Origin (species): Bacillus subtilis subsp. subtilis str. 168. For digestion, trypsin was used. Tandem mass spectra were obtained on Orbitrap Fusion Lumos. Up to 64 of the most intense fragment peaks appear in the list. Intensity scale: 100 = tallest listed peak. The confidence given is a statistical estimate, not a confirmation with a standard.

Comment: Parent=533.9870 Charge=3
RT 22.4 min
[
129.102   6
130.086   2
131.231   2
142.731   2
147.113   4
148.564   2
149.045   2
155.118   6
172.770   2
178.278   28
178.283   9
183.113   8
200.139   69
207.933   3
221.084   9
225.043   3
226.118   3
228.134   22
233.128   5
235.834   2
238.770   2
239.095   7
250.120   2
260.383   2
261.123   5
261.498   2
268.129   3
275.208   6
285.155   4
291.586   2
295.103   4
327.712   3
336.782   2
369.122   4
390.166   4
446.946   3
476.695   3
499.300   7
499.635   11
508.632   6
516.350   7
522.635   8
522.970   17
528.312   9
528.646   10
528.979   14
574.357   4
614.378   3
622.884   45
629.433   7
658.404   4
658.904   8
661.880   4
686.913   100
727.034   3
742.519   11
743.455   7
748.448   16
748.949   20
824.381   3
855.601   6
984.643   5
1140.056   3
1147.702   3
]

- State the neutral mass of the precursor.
  The calculation (m/z − 1.00728) × 3 returns 1598.939 Da.

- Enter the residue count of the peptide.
  Residues: 14.

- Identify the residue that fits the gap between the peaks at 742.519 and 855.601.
  Taking the difference yields 113.082, in agreement with leucine or isoleucine (L/I), residue mass 113.084.

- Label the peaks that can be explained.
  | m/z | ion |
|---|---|
| 147.113 | y(1) |
| 275.208 | y(2) |
| 516.350 | y(4) |
| 629.433 | y(5) |
| 742.519 | y(6) |
| 855.601 | y(7) |
| 984.643 | y(8) |
| 1147.702 | y(9) |
| 574.357 | y(9)^2+ |
| 622.884 | y(10)^2+ |
| 658.404 | y(11)^2+ |
| 686.913 | y(12)^2+ |
| 743.455 | y(13)^2+ |
| 228.134 | b(2) |
| 285.155 | b(3) |
| 129.102 | y(1)-H2O |
| 130.086 | y(1)-NH3 |
| 268.129 | b(3)-NH3 |
| 200.139 | a(2) |
| 528.312 | parent-NH3^3+ |
| 226.118 | internal-GAP |
| 233.128 | internal-PY-CO |
| 261.123 | internal-PY |
| 390.166 | internal-PYE |
| 528.646 | parent-NH3^3+ iso1 |
| 528.979 | parent-NH3^3+ iso2 |

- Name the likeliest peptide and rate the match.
    NLGAPYELLLQIKK: 99%